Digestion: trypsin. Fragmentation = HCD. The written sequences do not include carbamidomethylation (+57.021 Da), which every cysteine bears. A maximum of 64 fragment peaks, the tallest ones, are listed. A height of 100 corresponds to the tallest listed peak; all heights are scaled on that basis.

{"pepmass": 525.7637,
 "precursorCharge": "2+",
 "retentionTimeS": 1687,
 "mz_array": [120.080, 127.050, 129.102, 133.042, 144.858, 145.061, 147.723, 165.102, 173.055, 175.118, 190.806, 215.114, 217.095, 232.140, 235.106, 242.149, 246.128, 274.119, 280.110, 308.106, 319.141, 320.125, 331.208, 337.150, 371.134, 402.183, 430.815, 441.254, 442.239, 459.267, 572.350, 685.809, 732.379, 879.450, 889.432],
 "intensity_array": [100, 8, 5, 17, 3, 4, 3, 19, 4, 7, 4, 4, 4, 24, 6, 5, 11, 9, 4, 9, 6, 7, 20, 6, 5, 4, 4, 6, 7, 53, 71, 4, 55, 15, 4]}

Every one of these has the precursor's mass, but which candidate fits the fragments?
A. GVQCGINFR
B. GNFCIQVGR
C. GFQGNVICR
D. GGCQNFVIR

B

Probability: 90%
What each peak is:
immonium F	120.080
immonium C(cam)	133.042
y1	175.118
y2-NH3	215.114
y2	232.140
internal IQ	242.149
internal FC-CO	280.110
internal FC	308.106
b3	319.141
y3	331.208
internal CIQ	402.183
y4-H2O	441.254
y4-NH3	442.239
y4	459.267
y5	572.350
y6	732.379
y7	879.450